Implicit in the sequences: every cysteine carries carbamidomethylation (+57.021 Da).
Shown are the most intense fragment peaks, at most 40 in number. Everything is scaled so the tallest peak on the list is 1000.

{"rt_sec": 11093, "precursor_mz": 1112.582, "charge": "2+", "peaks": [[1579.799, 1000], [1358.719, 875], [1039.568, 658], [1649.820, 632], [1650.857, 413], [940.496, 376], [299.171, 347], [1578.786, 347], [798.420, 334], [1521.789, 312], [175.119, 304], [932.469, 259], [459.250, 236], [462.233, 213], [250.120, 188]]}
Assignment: LANYLAGYGYVVAAPEIFHR
Assignment confidence: high
Mods: none | Cleavages seen: 11 of 19 | Measured neutral mass: 2223.149 Da
Fragment assignments: {"175.119": "y1", "299.171": "b3", "459.250": "y3", "462.233": "b4", "798.420": "y6", "940.496": "y8", "1039.568": "y9", "1358.719": "y12", "1521.789": "y13", "1578.786": "y14", "1649.820": "y15"}

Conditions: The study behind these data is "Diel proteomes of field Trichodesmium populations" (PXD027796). Recorded for this sample: organism: Trichodesmium; material: colonies of mixed morphology; setting: open ocean surface, subtropical Atlantic; extract: SDS protein extract, tryptic digest. Peptides were produced with trypsin as the protease. The instrument in this experiment was Q Exactive HF.